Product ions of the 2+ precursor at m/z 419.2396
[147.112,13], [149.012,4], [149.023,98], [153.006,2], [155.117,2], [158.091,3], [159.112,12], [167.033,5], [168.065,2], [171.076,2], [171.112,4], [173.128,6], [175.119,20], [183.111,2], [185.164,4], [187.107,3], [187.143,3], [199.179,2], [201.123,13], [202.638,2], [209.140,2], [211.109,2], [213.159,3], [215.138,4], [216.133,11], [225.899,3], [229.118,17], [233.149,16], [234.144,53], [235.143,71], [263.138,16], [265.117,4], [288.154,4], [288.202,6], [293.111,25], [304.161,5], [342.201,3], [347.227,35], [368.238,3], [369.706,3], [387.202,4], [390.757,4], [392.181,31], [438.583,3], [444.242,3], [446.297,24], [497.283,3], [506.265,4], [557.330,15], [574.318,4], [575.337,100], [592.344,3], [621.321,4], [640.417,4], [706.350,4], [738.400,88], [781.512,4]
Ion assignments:
- 147.11: y1
- 234.14: y2
- 347.23: y3
- 446.30: y4
- 575.34: y5
- 738.40: y6
- 369.71: y6^2
- 263.14: b2
- 392.18: b3
- 216.13: y2-H2O
- 215.14: y4-NH3^2
- 557.33: y5-H2O
- 235.14: a2
- 173.13: internal-IS-CO
- 183.11: internal-IS-H2O
- 185.16: internal-VI-CO
- 201.12: internal-IS
- 211.11: internal-EV-H2O
- 213.16: internal-VI
- 229.12: internal-EV
- 265.12: internal-YE-CO
- 293.11: internal-YE
- 342.20: internal-EVI
Sequences that fit: {"VYEVISK": "very high"}
PTMs: none
Theoretical neutral mass: 836.4644 Da
Mass error: +0.3 ppm
Cleavages seen: 6 of 6
From protein: DNA replication licensing factor MCM5 (MCM5, P33992)
Location: 331-337
Termini: one end was not made by the enzyme
Order taken from the database: none

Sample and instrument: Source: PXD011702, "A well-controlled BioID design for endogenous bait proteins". This sample is of Homo sapiens origin. Sample conditions: strain: HCT116; material: cells; treatment: doxorubicin and biotin; dose: doxorubicin 1 µM; biotin 50 µM; time: 24 h; medium: McCoy's 5A with dialyzed FBS; extract: streptavidin enrichment of biotinylated proteins. Enzyme used for proteolysis: trypsin. Instrument = Q Exactive. Note that fragments of known charge are reported as if singly charged.